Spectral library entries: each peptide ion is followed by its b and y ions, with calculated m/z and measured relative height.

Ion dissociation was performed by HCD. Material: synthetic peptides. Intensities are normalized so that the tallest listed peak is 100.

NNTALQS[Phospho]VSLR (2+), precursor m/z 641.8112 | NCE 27
175.119,28 y1
229.093,100 b2
288.203,24 y2
330.141,46 b3
401.178,38 b4
441.726,6 y7(2+)
514.262,24 b5
527.768,10 y9(2+)
769.360,21 y6
882.444,92 y7
953.482,72 y8
1054.529,48 y9
1108.503,5 b10

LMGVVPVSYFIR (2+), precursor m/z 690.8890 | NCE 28
245.132,11 b2
302.153,14 b3
401.222,23 b4
441.248,8 y7(2+)
490.782,4 y8(2+)
500.290,10 b5
685.367,3 y5
784.435,2 y6
881.488,100 y7
980.556,31 y8
1079.625,2 y9
1136.646,22 y10
1267.687,1 y11

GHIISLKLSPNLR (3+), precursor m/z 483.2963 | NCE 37
175.119,15 y1
195.088,100 b2
250.153,9 y4(2+)
288.203,4 y2
293.669,1 y5(2+)
308.172,47 b3
402.246,7 y3
414.259,7 y7(2+)
421.256,9 b4
470.801,1 y8(2+)
499.299,57 y4
508.288,14 b5
514.317,4 y9(2+)
570.859,3 y10(2+)
586.331,83 y5
621.372,5 b6
627.401,2 y11(2+)
699.415,72 y6
827.510,17 y7
940.594,4 y8
1027.626,11 y9

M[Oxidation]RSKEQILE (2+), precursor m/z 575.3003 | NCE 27
148.060,15 y1
261.145,21 y2
304.144,3 b2
324.660,1 b5(2+)
374.229,3 y3
388.690,7 b6(2+)
391.176,2 b3
445.232,91 b7(2+)
501.774,100 b8(2+)
519.271,6 b4
648.313,8 b5
776.372,15 b6
846.457,2 y7
889.456,21 b7
1002.558,3 y8

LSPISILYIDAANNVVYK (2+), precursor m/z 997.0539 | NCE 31
147.113,18 y1
201.123,17 b2
298.176,89 b3
310.176,40 y2
409.245,26 y3
411.260,60 b4
498.292,28 b5
508.313,14 y4
611.376,38 b6
622.356,15 y5
724.460,17 b7
736.399,26 y6
807.436,31 y7
878.473,43 y8
887.524,9 b8
896.996,4 y16(2+)
993.500,82 y9
1000.608,3 b9
1106.584,80 y10
1269.647,100 y11
1382.731,77 y12
1495.816,13 y13
1582.848,22 y14
1584.863,3 b15

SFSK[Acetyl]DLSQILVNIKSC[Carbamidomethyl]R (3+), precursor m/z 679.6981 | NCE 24
235.108,15 b2
322.140,4 b3
389.205,3 y6(2+)
422.182,3 y3
438.740,4 y7(2+)
492.245,2 b4
495.282,4 y8(2+)
550.277,3 y4
551.824,4 y9(2+)
607.272,3 b5
615.853,5 y10(2+)
659.369,26 y11(2+)
715.911,20 y12(2+)
720.356,2 b6
773.424,63 y13(2+)
777.404,5 y6
858.477,25 y14(2+)
876.472,4 y7
901.993,100 y15(2+)
989.556,3 y8